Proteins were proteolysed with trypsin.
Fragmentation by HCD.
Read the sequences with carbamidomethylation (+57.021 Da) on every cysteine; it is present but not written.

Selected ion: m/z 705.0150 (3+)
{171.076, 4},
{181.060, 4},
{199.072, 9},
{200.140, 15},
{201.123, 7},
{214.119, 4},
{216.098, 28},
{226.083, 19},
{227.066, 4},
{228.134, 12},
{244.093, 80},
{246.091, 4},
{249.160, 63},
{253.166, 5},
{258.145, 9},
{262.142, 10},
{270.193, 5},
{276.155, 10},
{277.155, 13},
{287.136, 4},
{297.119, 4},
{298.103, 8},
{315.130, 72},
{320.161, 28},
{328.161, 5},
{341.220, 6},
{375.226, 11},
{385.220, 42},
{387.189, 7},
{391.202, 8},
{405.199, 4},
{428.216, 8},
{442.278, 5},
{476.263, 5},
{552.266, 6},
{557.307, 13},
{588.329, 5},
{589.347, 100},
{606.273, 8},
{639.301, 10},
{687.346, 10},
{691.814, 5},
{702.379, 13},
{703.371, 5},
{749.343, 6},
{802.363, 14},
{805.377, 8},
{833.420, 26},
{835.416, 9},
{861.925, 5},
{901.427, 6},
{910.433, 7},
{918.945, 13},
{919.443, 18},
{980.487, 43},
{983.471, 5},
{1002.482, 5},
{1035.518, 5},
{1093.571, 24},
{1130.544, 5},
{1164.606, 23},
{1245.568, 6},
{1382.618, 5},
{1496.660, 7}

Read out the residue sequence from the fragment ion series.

A precursor at m/z 705.0150 with charge 3+ means a neutral mass of 2112.023 Da.

Take water plus a proton (19.018) as the start and read the y series from the C-terminus:
y2 276.155: +257.137 = a gap that may be E + K, or R + T (this step gives no order)
y3 405.199: +129.044 = E
y4 552.266: +147.067 = F
y5 639.301: +87.035 = S
y6 802.363: +163.062 = Y
y7 901.427: +99.064 = V
y8 1002.482: +101.055 = T
y9 1130.544: +128.062 = Q
y10 1245.568: +115.024 = D
y11 1382.618: +137.050 = H
y12 1496.660: +114.042 = N
Beyond the last y ion, up to the whole peptide (MH+): 616.37 = a gap, left open

b series | from N-terminus | start H+ (1.007):
b2 277.155: +276.148 = a gap that may be L/I + Y (this step gives no order)
b3 391.202: +114.047 = N

Across the two ladders, b 391.202 to the complement of y 1496.660: 226.18 = possibly L/I + L/I

So far the sequence reads <gap 276.148>N<gap 226.18>NHDQTVYSFE<gap 257.137>, with masses in place of the unread parts.

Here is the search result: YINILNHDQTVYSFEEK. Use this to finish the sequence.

The gap of 276.148 is YI, calculated 276.147.
The gap of 226.18 is IL, calculated 226.168.
The gap of 257.137 is EK, calculated 257.138.
Whole peptide: calculated 2112.016 Da, measured 2112.023.

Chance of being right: 99%
Marked peaks: 249.160 -> a2, 258.145 -> y2-H2O, 276.155 -> y2, 277.155 -> b2, 341.220 -> int(INI), 387.189 -> y3-H2O, 391.202 -> b3, 405.199 -> y3, 552.266 -> y4, 639.301 -> y5, 691.814 -> y11^2, 802.363 -> y6, 805.377 -> y13^2, 861.925 -> y14^2, 901.427 -> y7, 910.433 -> b15-H2O^2, 918.945 -> y15^2, 919.443 -> b15^2, 1002.482 -> y8, 1130.544 -> y9, 1245.568 -> y10, 1382.618 -> y11, 1496.660 -> y12
Another precursor seems to contribute: NEALFMNNVIDK (2+, m/z 704.35): 244.093 -> b2, 262.142 -> y2, 315.130 -> b3, 375.226 -> y3, 428.216 -> b4, 702.379 -> y6, 833.420 -> y7, 980.487 -> y8, 1093.571 -> y9, 1164.606 -> y10